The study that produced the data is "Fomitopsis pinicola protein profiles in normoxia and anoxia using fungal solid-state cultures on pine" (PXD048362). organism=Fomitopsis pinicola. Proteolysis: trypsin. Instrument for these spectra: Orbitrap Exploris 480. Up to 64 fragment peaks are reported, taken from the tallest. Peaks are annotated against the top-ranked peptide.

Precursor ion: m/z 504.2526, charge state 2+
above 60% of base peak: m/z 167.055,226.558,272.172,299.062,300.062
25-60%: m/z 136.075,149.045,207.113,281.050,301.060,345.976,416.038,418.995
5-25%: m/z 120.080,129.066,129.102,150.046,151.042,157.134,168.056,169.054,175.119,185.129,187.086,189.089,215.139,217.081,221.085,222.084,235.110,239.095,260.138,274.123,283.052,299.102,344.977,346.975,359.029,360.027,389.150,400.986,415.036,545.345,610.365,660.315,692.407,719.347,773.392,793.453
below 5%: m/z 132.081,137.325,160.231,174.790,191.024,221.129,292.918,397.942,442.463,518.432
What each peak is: 136.075 imm. Y, 175.119 y1, 207.113 a2, 235.110 b2, 272.172 y2, 660.315 y5, 773.392 y6
Possible identities: {"AYIC(+57.02)LDPR": 0.90}
Mods: carbamidomethylation on C4 | Molecular formula: C44H70N12O13S | Bond coverage: 4 of 7 | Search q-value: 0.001 | Neutral mass: 1006.491 Da | Order not fixed by the main ion series: A1-Y2, C4-D6